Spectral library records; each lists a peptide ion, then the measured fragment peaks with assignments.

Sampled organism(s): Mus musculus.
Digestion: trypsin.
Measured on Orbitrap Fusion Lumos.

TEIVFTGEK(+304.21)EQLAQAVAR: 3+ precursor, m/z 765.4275
110.071 9
120.080 12 immonium F
136.075 9
140.070 6
168.065 5
175.119 16 y(1)
185.092 6
185.164 8 internal-IV-CO
200.103 4 internal-AQ
203.102 45 a(2)
213.159 5 internal-IV
215.139 4 internal-EI-CO
219.149 4
230.170 19
231.097 100 b(2)
231.112 5
243.134 4 internal-EI
246.155 6 y(2)
271.140 3 internal-AQA
305.214 17 whole tag
323.225 9
326.171 5 b(3)-H2O
344.181 27 b(3)
353.181 3
388.287 12
392.246 4
416.261 5 y(4)
420.240 4 y(8)-NH3++
443.249 4 b(4)
451.319 24
544.319 5 y(5)
550.388 5
615.356 16 y(6)
619.372 5 internal-GEK(+304.21)
717.420 4
720.419 3 internal-TGEK(+304.21)
721.404 5
728.440 15 y(7)
808.418 5
839.474 4 y(8)-NH3
849.465 3
856.498 13 y(8)
877.420 4 b(8)
881.445 4
971.479 4
976.048 6 y(15)++
985.540 14 y(9)
1262.721 8
1374.755 4
1417.841 10 y(10)
1443.771 5
1446.780 11
1449.783 5
1544.817 4
1547.825 4
1549.829 14
1603.906 14 y(12)
1679.876 4
1691.885 9
1694.895 8
1695.898 22
1704.953 14 y(13)
1794.966 13
1852.021 17 y(14)
Match probability: 99%

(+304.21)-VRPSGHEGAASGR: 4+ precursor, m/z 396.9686
110.071 74 immonium H
112.087 6 immonium R-NH3
115.086 8
116.070 5
136.076 9
158.092 23 y(1)-NH3
159.076 4 internal-AS
167.093 5
172.108 4
175.119 26 y(1)
187.071 3 internal-EG
198.087 4
200.103 3 internal-GAA
215.114 12 y(2)-NH3
230.170 6
232.140 10 y(2)
259.140 3
284.135 4
302.146 17 y(3)-NH3
305.214 18 whole tag
319.172 34 y(3)
323.225 6
351.177 5
372.199 4 y(4)-H2O
372.241 3
373.182 6 y(4)-NH3
376.288 4 a(1)
377.719 5
388.288 5
390.210 43 y(4)
404.283 9 b(1)
405.263 3
451.320 10
461.246 22 y(5)
501.242 3 y(6)-NH3
518.268 51 y(6)
543.357 11 b(2)-NH3
560.383 7 b(2)
607.338 3
617.371 4
618.375 9
629.300 9 y(7)-H2O
645.367 5
646.371 13
647.310 16 y(7)
681.390 4
716.473 3
753.426 4
754.431 7
755.434 39
771.480 4
773.495 53 a(5)
782.426 5
783.428 10
783.481 3 b(5)-H2O
801.490 61 b(5)
894.559 4
910.554 100 a(6)
938.549 67 b(6)
969.492 6
1012.533 4
1039.596 5 a(7)
1067.591 10 b(7)
1124.613 22 b(8)
Match probability: 99%

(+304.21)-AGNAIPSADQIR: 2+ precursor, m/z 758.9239
110.071 3
116.070 2
136.075 2
158.092 6 y(1)-NH3
167.081 2
175.118 17 y(1)
185.092 2
197.128 2
230.170 7
238.118 2 internal-PSA-H2O
243.108 2 internal-GNA
244.092 3
256.128 2 internal-PSA
271.174 2 y(2)-NH3
288.202 3 y(2)
299.060 3
305.214 6 whole tag
315.129 1 internal-ADQ
321.209 3
323.224 2
348.256 5 a(1)
359.027 3
371.155 8 internal-PSAD
376.251 7 b(1)
381.223 3
382.208 1
388.182 5
388.288 1
398.250 3 y(3)-H2O
399.234 3 y(3)-NH3
416.261 33 y(3)
433.272 2 b(2)
446.209 1
451.319 3
481.204 2
499.214 7 internal-PSADQ
514.261 2 y(4)-NH3
519.320 1 a(3)
531.289 3 y(4)
547.315 15 b(3)
574.311 2
585.303 2 y(5)-NH3
590.357 6 a(4)
602.325 2 y(5)
612.297 5 internal-PSADQI
618.351 21 b(4)
703.440 4 a(5)
726.378 3
731.435 15 b(5)
769.384 4 y(7)-NH3
770.385 6
786.408 8 y(7)
787.411 10
899.491 2 y(8)
900.494 2
971.532 3
1067.547 2 y(10)-NH3
1141.591 7 y(11)
1213.631 2
1270.652 1
1288.675 5
1344.691 18
1361.715 100
1388.709 4
Match probability: 99%

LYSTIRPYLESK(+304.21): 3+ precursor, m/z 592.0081
110.071 11
120.080 8
136.075 94 immonium Y
171.076 4
175.118 10
212.102 4
229.166 5
230.170 26
232.176 5
233.128 4
249.159 42 a(2)
253.165 4
261.123 6
277.154 7 b(2)
305.214 27 whole tag
323.224 10
362.235 4
376.251 4
388.287 10
390.303 7
418.297 14
433.272 7
434.257 10
450.316 19
451.319 51 y(1)
458.271 9 internal-STIR
468.277 7
491.277 5
504.309 6
506.288 15
533.325 6
538.351 16 y(2)
547.340 4
564.403 7
581.361 5
618.377 6
632.367 4
667.393 9 y(3)
717.384 13
765.485 5
777.393 6
780.477 4 y(4)
788.421 5
803.476 4
932.519 5
960.513 8
966.539 6
1025.531 19
1026.639 34
1040.589 9 y(6)
1065.554 10
1153.654 5
1182.771 100
1195.694 5
1253.696 10
1268.692 5
1309.777 4 y(8)
1324.713 17
1341.732 92
1410.824 7 y(9)
1487.780 6
1497.856 35 y(10)
1504.793 21
1660.923 12 y(11)
Match probability: 99%

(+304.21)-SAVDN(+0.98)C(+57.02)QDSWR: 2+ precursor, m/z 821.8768
115.086 6
158.092 7 y(1)-NH3
159.091 12 immonium W
175.119 31 y(1)
198.123 4
226.118 7
230.170 11
232.177 3
244.092 3 internal-QD
246.123 6 internal-SW-CO
248.087 3
274.118 5 internal-SW
276.065 3 internal-N(+0.98)C(+57.02)
283.140 4
289.096 4 internal-C(+57.02)Q
305.214 5 whole tag
327.145 3
344.171 7 y(2)-NH3
361.197 7 y(2)
364.251 3 a(1)
392.246 10 b(1)
404.123 8 internal-N(+0.98)C(+57.02)Q
419.300 4
430.218 3 y(3)-H2O
431.203 4 y(3)-NH3
435.288 3 a(2)
448.229 58 y(3)
451.319 3
463.282 12 b(2)
491.154 4 internal-C(+57.02)QDS
534.355 3 a(3)
546.229 3 y(4)-NH3
562.350 9 b(3)
563.256 3 y(4)
677.378 12 b(4)
691.314 3 y(5)
709.407 6
760.337 4
764.920 3
792.404 10 b(5)
804.515 4
833.332 5 y(6)-H2O
834.317 8 y(6)-NH3
851.344 100 y(6)
877.322 11
888.521 3
905.547 5
920.363 13
948.361 6 y(7)-H2O
949.344 7 y(7)-NH3
966.370 41 y(7)
1006.593 6
1081.397 3 y(8)
1162.682 5
1260.679 6
1263.716 3
1360.778 5
1417.803 14
1468.765 4
1469.597 12
1482.604 5
1485.785 17
1486.615 27
1487.792 15
Match probability: 99%

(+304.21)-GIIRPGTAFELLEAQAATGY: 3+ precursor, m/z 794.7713
110.071 5
120.080 9 immonium F
136.075 13 immonium Y
155.081 5 internal-PG
159.076 3 internal-GT
173.092 3 internal-TA
175.118 3
182.081 9 y(1)
183.076 3
193.097 3
200.102 7 internal-AQ
212.102 3
215.138 3 internal-EL-CO
226.118 2
230.170 8
239.102 7 y(2)
243.133 5 internal-EL
271.139 3 internal-AQA
305.214 8 whole tag
323.224 6
340.149 3 y(3)
388.186 5
388.287 4
393.176 2 y(4)-H2O
404.282 2
418.298 6
420.240 2
430.240 3
445.171 2
451.319 17
501.270 3
518.313 3
544.239 2
564.402 3
597.400 9
601.407 7
642.320 6
675.396 3
727.475 2 b(4)-NH3
971.475 2
1070.662 5 b(8)
1189.736 2 a(9)
1190.647 3
1217.730 8 b(9)
1318.778 9 a(10)
1346.772 88 b(10)
1388.824 2
1416.813 3
1431.860 10 a(11)
1459.856 100 b(11)
1481.879 2
1541.848 3
1544.945 4 a(12)
1545.859 7
1572.940 51 b(12)
1616.898 3
1673.987 12 a(13)
1701.982 73 b(13)
1744.954 3
1773.018 23 b(14)
1790.043 6
1873.083 3 a(15)
1901.076 9 b(15)
1972.114 4 b(16)
Match probability: 98%